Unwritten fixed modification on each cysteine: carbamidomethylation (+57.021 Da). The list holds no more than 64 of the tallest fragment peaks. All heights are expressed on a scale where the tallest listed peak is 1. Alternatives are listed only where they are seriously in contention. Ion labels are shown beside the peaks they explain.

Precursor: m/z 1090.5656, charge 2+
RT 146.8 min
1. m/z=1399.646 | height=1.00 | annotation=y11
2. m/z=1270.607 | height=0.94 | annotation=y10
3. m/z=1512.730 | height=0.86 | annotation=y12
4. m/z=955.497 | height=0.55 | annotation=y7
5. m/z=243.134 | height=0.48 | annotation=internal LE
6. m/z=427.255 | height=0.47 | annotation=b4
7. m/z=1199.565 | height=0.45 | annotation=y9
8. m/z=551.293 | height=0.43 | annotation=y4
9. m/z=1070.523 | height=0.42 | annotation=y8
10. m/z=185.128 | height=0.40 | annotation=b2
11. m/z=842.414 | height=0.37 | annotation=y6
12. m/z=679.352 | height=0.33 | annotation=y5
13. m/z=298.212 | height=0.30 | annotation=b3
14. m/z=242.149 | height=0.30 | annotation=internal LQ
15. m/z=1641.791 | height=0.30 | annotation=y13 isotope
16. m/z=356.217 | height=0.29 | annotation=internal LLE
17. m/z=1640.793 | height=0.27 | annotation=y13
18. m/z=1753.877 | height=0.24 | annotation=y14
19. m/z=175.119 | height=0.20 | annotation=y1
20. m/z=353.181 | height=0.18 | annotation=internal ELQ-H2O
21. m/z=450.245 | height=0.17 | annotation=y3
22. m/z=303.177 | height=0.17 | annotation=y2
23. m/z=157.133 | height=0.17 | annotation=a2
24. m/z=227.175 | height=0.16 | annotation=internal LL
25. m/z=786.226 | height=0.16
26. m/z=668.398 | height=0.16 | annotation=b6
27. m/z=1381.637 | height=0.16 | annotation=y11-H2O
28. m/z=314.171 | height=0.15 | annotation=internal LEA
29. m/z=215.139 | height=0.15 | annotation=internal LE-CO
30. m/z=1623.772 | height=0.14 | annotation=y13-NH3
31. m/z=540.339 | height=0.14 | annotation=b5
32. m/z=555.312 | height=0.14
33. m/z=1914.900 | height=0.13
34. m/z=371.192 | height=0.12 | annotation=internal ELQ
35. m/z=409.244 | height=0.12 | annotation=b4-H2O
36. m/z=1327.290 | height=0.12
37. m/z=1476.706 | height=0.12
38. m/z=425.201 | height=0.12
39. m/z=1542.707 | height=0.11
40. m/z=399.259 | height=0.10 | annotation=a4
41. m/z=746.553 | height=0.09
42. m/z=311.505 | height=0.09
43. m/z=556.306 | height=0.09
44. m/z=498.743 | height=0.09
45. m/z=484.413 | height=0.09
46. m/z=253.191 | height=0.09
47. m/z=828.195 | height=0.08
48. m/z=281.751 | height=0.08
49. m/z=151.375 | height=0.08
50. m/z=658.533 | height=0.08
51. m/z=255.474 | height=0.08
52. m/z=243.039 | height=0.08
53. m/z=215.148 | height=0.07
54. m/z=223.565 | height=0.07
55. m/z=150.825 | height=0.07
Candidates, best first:
* ALLELQLEAEDLYQTFQR | very high, 99%
Mods: none
Elemental formula: C98H154N24O32
Calculated mass: 2179.1161 Da
Precursor mass error: +0.3 ppm
Bonds covered: 16 of 17
Protein's organism: Sparus aurata
Observed mass: 2179.117 Da
Order not fixed by the main ion series: A1-L2

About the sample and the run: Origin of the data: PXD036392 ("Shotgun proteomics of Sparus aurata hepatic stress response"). The sample material stems from Sparus aurata. The sample: material: liver; trial: overcrowding; time: 54 days. The peptides come from proteins digested with trypsin. The instrument was Q Exactive.